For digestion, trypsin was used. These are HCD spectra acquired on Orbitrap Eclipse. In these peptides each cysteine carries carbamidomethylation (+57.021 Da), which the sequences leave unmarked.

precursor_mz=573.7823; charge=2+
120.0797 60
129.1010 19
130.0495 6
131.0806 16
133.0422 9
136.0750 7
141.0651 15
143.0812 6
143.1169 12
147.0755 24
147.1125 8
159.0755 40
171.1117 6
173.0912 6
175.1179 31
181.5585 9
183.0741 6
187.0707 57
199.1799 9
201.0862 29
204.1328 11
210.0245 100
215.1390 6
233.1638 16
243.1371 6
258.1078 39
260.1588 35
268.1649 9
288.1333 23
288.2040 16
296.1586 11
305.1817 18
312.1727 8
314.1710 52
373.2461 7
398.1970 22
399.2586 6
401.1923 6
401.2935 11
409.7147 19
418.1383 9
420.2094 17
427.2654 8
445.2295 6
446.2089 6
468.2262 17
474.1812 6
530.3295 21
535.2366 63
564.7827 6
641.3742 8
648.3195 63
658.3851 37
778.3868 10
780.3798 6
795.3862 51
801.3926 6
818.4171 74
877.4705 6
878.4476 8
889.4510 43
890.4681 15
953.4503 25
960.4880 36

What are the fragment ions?
175.12 y1+ +R; 288.20 y2+ +L; 530.33 y4+ +EL; 658.39 y5+ +Q; 818.42 y6+ +C; 409.71 y6++; 889.45 y7+ +A; 445.23 y7++; 960.49 y8+ +A; 187.07 b2+ +GE; 258.11 b3+ +A; 801.39 y6-NH3+; 401.19 y6-NH3++; 159.08 a2+; 564.78 prec-H2O++; 418.14 internal-CQE; 133.04 imm(C(cam))

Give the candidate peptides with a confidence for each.
GEAACQELLR, 0.99

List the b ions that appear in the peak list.
b2 and b3.

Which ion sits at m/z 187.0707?
The ion observed at m/z 187.0707 is b2+. It represents the first 2 residues (GE), charge 1+.

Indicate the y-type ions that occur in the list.
y1, y2, y4, y5, y6, y7 and y8.